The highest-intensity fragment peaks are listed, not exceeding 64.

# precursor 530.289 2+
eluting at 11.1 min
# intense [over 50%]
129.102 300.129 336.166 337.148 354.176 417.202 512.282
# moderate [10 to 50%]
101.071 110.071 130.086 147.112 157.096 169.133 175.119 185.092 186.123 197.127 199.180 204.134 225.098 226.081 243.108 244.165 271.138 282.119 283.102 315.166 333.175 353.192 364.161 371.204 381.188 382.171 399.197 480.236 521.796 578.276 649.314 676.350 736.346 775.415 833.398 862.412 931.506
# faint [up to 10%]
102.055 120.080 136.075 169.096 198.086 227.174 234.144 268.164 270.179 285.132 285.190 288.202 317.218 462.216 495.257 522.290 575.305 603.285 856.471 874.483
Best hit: LIPSAGASESK (90%)
Elemental formula: C45H78N12O17
Share of listed intensity explained: 21%
Bonds covered: 6 of 10
Neutral mass: 1058.563 Da
Residues whose order the peaks leave open: G6-E9
Peak annotations: immonium E 102.055, y1-H2O 129.102, y1-NH3 130.086, y1 147.112, a2 199.180, b2 227.174, y2 234.144, y9++ 417.202, y6 578.276, y7 649.314, y8 736.346, y9 833.398

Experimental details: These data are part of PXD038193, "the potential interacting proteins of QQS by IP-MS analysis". Biological source: Arabidopsis thaliana. The digest was prepared with trypsin. These are HCD spectra acquired on LTQ.